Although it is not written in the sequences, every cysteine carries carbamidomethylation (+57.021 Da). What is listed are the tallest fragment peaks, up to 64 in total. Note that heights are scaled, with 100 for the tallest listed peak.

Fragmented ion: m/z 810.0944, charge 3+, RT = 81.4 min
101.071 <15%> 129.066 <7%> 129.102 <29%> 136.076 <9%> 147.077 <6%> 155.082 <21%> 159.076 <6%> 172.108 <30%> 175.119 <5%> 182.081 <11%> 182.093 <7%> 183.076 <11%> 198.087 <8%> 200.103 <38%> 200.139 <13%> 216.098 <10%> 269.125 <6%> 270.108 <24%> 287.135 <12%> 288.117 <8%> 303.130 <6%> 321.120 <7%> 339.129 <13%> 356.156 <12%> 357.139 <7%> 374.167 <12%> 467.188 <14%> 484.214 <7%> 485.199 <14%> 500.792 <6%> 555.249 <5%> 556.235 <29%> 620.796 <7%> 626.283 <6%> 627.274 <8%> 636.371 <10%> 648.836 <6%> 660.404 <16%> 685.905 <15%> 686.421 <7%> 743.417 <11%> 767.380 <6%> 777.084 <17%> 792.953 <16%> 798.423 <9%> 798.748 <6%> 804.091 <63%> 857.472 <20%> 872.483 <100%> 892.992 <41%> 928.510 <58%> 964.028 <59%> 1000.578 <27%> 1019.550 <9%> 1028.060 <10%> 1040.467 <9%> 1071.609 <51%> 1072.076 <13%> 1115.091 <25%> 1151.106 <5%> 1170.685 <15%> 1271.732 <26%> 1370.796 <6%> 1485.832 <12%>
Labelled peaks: y1 +R 175.119 | y6 660.404 | y8 +PD 872.483 | y9 +K 1000.578 | y9^2 500.792 | y10 +A 1071.609 | y11 +V 1170.685 | y12 +T 1271.732 | y12^2 636.371 | y13 +V 1370.796 | y13^2 685.905 | y14 +D 1485.832 | y14^2 743.417 | y15^2 +V 792.953 | y16^2 +E 857.472 | y17^2 +A 892.992 | y18^2 +A 928.510 | y19^2 +A 964.028 | y20^2 +Q 1028.060 | y22^2 +SS 1115.091 | b2 +QA 200.103 | b3 +S 287.135 | b4 +S 374.167 | y20-NH3^2 1019.550 | b2-H2O 182.093 | b2-NH3 183.076 | b3-H2O 269.125 | b3-NH3 270.108 | b4-H2O 356.156 | b4-NH3 357.139 | b5-H2O 484.214 | b5-NH3 485.199 | b6-H2O 555.249 | b6-NH3 556.235 | b7-H2O 626.283 | b7-NH3 627.274 | b11-H2O 1040.467 | a1 101.071 | a2 172.108 | prec-H2O^3 804.091 | int AS 159.076 | int SQ-H2O 198.087 | int AK 200.139 | int SQ 216.098 | int SSQ 303.130
Top hit: QASSQAAAEVDVTVAKPDLTSALR
Assignment confidence: secure
Lower-ranked matches: none
Mods: none
Monoisotopic mass: 2427.2605 Da
Precursor mass error: +0.3 ppm
Share of listed intensity explained: 82%
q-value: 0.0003
Species: Homo sapiens
Precursor neutral mass: 2427.261 Da
Peptide ends: one end was not made by the enzyme
Order not fixed by the main ion series: Q1-A2, P17-D18, L19-L23

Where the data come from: The material is from Homo sapiens. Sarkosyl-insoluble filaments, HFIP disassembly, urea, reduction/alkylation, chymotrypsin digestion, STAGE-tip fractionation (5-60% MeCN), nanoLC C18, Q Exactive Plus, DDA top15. Conditions of this sample: material: prefrontal cortex, sarkosyl-insoluble filament extract; clinical group: FTLD-TDP type C; extract: sarkosyl-insoluble, chymotrypsin digest; fraction: 3. Digested with chymotrypsin. Recorded with HCD fragmentation (instrument: Q Exactive Plus).